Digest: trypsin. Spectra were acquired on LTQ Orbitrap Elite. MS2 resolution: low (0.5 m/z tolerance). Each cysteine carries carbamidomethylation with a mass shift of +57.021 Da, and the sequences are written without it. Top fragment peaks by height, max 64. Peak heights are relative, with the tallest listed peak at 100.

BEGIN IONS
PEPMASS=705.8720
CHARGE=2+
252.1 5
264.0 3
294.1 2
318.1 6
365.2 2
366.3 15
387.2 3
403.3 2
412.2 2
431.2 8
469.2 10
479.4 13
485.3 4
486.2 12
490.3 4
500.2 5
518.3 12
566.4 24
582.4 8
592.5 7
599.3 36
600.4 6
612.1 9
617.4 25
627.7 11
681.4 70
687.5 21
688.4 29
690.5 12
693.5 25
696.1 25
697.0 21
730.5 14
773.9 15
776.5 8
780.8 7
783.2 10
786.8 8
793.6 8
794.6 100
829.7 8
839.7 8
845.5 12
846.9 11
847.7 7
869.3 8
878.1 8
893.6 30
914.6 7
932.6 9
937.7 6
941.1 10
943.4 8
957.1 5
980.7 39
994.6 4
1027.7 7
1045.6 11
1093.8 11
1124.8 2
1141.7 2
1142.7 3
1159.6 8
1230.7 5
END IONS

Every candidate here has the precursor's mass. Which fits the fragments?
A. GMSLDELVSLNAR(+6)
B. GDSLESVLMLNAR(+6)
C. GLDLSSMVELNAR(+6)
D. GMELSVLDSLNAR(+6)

The answer is GMELSVLDSLNAR(+6), option D. b and y ions with a match: 10 for A, 9 for B, 8 for C and 21 for D.

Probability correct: 99%
Peak identities:
y2: 252.1
y3: 366.3
y4: 479.4
y5: 566.4
y6: 681.4
y7: 794.6
y8: 893.6
y9: 980.7
y10: 1093.8
y11^2+: 612.1
b3: 318.1
b4: 431.2
b5: 518.3
b6: 617.4
b7: 730.5
b8: 845.5
b9: 932.6
b10: 1045.6
b11: 1159.6
b12: 1230.7
y7-H2O: 776.5
b5-H2O: 500.2
b6-H2O: 599.3
b9-H2O: 914.6
b10-H2O: 1027.7
b11-H2O: 1141.7
b11-NH3: 1142.7
a4: 403.3
a5: 490.3